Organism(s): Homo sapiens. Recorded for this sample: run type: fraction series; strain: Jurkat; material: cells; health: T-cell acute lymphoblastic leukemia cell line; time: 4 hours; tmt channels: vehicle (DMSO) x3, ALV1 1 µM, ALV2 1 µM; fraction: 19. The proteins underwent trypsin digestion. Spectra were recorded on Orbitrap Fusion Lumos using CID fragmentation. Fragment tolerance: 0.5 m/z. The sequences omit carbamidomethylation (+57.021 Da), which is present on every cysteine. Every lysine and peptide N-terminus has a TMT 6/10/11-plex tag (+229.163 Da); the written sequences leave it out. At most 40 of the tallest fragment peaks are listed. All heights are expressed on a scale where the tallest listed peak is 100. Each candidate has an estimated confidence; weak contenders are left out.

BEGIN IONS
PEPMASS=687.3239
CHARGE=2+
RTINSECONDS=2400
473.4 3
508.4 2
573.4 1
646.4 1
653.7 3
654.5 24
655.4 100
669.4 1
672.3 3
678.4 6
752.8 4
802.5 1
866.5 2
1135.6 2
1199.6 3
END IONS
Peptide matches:
1) CTM[Oxidation]VEAFDR [0.90]
Precursor error: +1.0 ppm
Intensity explained: 8%
Cleavages seen: 2 of 8
Protein: General transcription factor 3C polypeptide 1 (GTF3C1, Q12789)
Protein positions: 136-144
Observed mass: 1372.633 Da
Order taken from the database: C1-E5, A6-D8
Marked peaks: 473.4 b(2)-H2O; 508.4 y(4); 678.4 precursor-H2O 2+; 1199.6 b(8)